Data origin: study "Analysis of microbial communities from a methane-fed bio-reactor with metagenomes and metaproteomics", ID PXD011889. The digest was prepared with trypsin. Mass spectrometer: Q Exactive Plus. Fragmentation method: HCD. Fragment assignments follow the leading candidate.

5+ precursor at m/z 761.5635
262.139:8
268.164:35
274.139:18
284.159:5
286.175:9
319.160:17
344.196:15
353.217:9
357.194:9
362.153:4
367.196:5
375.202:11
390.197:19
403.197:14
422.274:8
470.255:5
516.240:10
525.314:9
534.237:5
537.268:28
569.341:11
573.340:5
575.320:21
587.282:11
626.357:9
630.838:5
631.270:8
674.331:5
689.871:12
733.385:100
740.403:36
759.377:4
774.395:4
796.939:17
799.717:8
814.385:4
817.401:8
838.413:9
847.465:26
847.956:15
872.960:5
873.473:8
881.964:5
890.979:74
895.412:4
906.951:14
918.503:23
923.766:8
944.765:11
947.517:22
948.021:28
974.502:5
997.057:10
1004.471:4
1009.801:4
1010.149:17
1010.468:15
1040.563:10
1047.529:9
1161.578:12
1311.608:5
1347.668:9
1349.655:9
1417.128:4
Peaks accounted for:
ion	m/z
y_2 +DK	262.139
y_3 +G	319.160
y_4 +A	390.197
y_5 +F	537.268
y_7 +PV	733.385
y_7++	367.196
y_9 +GK	918.503
y_11 +NE	1161.578
y_12 +W	1347.668
y_12++	674.331
y_14++ +SI	774.395
y_15++ +Q	838.413
y_16++ +H	906.951
y_22+++	799.717
y_25+++ +GDN[+0.9840]	895.412
y_28+++ +PVF	1009.801
b_3 +TAT	274.139
b_4-H2O	403.197
b_5-H2O	534.237
b_7-H2O	759.377
int(PVF)	344.196
int(MPK)	357.194
int(VFAG)	375.202
int(PKPV)	422.274
int(PVFGD)	516.240
int(PKPVF)	569.341
int(PVFAGD)	587.282
int(PVFGDN[+0.9840])	631.270
Possible sequences: {"TATFMPKPVFGDN[+0.9840]GSGM[+15.9949]HVHQSIWNEGKPVFAGDK": "tentative"}
Measured neutral mass: 3802.781 Da